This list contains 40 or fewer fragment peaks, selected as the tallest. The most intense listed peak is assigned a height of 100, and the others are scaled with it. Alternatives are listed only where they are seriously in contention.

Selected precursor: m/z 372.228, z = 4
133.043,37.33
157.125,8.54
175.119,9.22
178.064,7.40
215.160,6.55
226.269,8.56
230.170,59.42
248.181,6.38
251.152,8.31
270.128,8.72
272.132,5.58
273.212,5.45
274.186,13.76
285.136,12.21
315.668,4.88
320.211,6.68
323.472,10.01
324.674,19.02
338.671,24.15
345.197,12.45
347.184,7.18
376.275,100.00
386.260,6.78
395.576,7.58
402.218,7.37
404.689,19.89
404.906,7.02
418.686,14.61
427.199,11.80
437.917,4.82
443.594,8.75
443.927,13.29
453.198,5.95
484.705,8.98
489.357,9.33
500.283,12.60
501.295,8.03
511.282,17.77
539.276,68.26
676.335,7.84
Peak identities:
  175.119 y1
  230.170 tag ion
  251.152 b2^2
  274.186 y2
  404.906 b6^3
  500.283 y4
  501.295 b2
Possible identities:
1) [TMT6plex]-RN[Deamidated]QK[TMT6plex]PEVR | weak, 40%

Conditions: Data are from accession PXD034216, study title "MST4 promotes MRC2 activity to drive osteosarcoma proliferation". The sample material stems from Homo sapiens. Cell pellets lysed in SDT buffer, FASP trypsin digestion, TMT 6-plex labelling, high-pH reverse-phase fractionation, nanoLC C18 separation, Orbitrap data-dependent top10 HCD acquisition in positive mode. The sample: strain: SaOS-2; material: osteosarcoma cells; tmt mix: MST4 overexpression and empty vector control, three replicates each. Proteins were proteolysed with trypsin. Mass spectrometer: Orbitrap Fusion. Fragmentation method: HCD.